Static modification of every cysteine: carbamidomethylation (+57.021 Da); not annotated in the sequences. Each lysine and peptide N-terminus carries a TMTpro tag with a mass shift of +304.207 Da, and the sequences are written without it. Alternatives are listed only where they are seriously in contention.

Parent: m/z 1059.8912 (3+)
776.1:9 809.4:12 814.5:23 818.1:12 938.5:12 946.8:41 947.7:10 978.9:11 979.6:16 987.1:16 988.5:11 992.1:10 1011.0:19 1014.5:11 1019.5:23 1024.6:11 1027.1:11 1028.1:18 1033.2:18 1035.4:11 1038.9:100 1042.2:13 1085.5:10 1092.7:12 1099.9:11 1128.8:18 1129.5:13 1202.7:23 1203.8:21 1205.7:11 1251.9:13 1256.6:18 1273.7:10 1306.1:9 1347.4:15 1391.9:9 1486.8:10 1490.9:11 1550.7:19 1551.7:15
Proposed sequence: VYELLGLLGEVHPSEM(ox)INNAENLFR
Probability: 90%
Other candidates: nothing close
Modified residues: oxidation on M16; Mass error: +0.5 ppm; Share of listed intensity explained: 29%; Bond coverage: 8 of 24; Taxon: Homo sapiens; Observed mass: 3176.652 Da; Stretches of unproven order: V1-L4, G9-E10, P13-R25
Ion assignments: [(1550.7, "y13"), (776.1, "y13²⁺"), (987.1, "y17²⁺"), (1099.9, "y19²⁺ +LL"), (1128.8, "y20²⁺ +G"), (809.4, "b4"), (979.6, "b6 +LG"), (1092.7, "b7 +L"), (1205.7, "b8 +L"), (1391.9, "b10 +GE"), (1490.9, "b11 +V"), (814.5, "b12²⁺ +H"), (1306.1, "y23²⁺ or b21-H2O²⁺"), (1551.7, "y13 M+1")]

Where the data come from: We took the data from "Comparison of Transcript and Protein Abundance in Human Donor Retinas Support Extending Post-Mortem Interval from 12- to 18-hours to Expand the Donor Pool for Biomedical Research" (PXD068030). Derived from Homo sapiens. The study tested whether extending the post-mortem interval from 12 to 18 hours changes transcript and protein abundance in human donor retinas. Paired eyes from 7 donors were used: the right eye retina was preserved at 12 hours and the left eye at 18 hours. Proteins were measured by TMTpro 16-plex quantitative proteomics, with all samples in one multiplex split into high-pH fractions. The sample: material: retina (macular punch inferior to fovea); mixed in multiplex: post-mortem interval 12 h and 18 h, 7 donors; fraction: high pH fraction 33% acetonitrile. Proteolysis was carried out with trypsin. Precursors were fragmented using CID; instrument: Orbitrap Eclipse. Fragments were measured at unit resolution, so match them within 0.5 m/z.